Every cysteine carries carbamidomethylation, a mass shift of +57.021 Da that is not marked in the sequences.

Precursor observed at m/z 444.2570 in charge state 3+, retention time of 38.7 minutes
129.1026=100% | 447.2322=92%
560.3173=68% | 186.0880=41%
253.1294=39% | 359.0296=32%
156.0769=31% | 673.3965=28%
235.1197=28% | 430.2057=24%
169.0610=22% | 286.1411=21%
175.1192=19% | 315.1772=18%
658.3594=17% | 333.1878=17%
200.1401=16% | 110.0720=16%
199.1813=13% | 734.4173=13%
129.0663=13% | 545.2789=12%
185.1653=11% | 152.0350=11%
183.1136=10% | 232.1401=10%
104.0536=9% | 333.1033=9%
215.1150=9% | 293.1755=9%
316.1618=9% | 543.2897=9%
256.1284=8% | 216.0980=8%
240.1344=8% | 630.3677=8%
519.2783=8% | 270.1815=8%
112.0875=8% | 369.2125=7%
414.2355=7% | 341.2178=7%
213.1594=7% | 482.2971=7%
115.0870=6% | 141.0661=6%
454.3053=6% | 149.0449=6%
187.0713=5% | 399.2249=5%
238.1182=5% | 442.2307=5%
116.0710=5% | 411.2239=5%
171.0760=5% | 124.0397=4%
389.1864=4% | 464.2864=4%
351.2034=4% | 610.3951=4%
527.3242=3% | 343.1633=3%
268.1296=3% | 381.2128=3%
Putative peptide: MKEGVILINTGR
ID confidence: high, 99%
Competing matches: -
PTMs: none
Molecular formula: C57H103N17O17S
Backbone bonds with an ion: 8 of 11
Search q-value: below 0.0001
Source protein: 4-phosphoerythronate dehydrogenase (pdxB, A0A0B7GX89)
Position in protein: 224-235
Order not shown by the fragments: M1-E3, G4-V5
Ion assignments: 175.1192 [y1]; 232.1401 [y2]; 333.1878 [y3]; 447.2322 [y4]; 560.3173 [y5]; 673.3965 [y6]; 389.1864 [b3]; 545.2789 [b5]; 658.3594 [b6]; 215.1150 [y2-17]; 315.1772 [y3-18]; 316.1618 [y3-17]; 430.2057 [y4-17]; 543.2897 [y5-17]; 186.0880 [b3-18^2+]; 630.3677 [a6]; 169.0610 [int. EG-18]; 185.1653 [int. VI-28]; 187.0713 [int. EG]; 213.1594 [int. VI]; 216.0980 [int. NT]; 268.1296 [int. EGV-18]; 270.1815 [int. GVI]; 286.1411 [int. EGV]; 341.2178 [int. LIN]; 399.2249 [int. EGVI]; 414.2355 [int. KEGV]; 454.3053 [int. ILIN]; 104.0536 [immonium M]; 112.0875 [immonium R-17]

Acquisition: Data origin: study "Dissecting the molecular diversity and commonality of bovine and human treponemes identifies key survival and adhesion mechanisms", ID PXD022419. Sample conditions: material: cell pellet. Protein cleavage by trypsin. The instrument used was Q Exactive.